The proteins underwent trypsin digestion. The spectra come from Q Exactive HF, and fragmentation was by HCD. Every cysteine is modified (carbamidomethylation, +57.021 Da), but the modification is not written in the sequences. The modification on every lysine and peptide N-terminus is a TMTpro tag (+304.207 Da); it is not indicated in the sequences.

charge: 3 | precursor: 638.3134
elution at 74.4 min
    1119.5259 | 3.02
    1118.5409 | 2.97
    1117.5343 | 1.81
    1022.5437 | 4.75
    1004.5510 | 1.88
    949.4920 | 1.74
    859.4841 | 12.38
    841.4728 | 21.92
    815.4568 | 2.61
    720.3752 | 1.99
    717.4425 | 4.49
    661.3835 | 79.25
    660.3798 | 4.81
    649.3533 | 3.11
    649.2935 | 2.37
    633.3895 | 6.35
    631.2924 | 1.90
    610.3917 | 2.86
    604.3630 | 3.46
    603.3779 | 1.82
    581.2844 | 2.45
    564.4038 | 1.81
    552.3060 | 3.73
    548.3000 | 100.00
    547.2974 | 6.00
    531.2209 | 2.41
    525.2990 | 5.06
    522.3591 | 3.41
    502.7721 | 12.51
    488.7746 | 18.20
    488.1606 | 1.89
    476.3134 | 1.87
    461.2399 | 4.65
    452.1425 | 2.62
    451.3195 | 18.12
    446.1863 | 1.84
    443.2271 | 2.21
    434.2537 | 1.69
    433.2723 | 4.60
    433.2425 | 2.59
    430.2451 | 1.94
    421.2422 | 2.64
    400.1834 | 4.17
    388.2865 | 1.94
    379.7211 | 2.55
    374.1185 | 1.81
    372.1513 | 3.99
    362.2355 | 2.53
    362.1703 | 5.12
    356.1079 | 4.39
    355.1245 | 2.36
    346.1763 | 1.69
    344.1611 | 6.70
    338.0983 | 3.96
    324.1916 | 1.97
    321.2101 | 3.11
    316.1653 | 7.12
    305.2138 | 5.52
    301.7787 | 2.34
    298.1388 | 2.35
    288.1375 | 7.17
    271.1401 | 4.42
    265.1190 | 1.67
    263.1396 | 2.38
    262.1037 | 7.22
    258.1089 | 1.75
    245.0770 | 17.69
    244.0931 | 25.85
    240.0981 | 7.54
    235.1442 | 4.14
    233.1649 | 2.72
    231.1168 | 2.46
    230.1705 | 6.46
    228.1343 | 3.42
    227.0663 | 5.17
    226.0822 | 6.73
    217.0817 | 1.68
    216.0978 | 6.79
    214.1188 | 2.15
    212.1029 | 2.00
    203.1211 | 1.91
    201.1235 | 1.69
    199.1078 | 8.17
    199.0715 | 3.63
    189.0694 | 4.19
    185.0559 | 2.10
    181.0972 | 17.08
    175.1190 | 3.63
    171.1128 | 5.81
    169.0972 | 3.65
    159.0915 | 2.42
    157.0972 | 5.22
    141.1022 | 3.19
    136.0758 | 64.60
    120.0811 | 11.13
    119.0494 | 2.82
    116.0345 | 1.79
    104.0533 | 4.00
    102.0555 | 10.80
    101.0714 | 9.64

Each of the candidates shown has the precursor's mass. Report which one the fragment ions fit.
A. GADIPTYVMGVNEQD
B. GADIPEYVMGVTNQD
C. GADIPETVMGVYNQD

A (GADIPTYVMGVNEQD).

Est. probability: 0.99
Assigned peaks: 101.0714 imm(Q); 102.0555 imm(E); 104.0533 imm(M); 116.0345 y1-H2O; 136.0758 imm(Y); 157.0972 internal GV; 171.1128 internal PT-CO; 181.0972 internal PT-H2O; 189.0694 internal MG; 199.1078 internal PT; 203.1211 internal VM-CO; 214.1188 internal VN; 231.1168 internal VM; 235.1442 internal YV-CO; 240.0981 internal EQ-H2O; 244.0931 y2-H2O; 245.0770 y2-NH3; 258.1089 internal EQ; 262.1037 y2; 263.1396 internal YV; 265.1190 internal TY; 271.1401 internal GVN; 288.1375 internal VMG; 305.2138 tag ion; 344.1611 internal PTY-H2O; 362.1703 internal PTY; 362.2355 b1; 372.1513 internal NEQ; 374.1185 y3-NH3; 400.1834 internal GVNE; 433.2723 b2; 461.2399 internal PTYV; 488.1606 y4-NH3; 548.3000 b3; 633.3895 a4; 661.3835 b4; 841.4728 b6-H2O; 859.4841 b6; 1022.5437 b7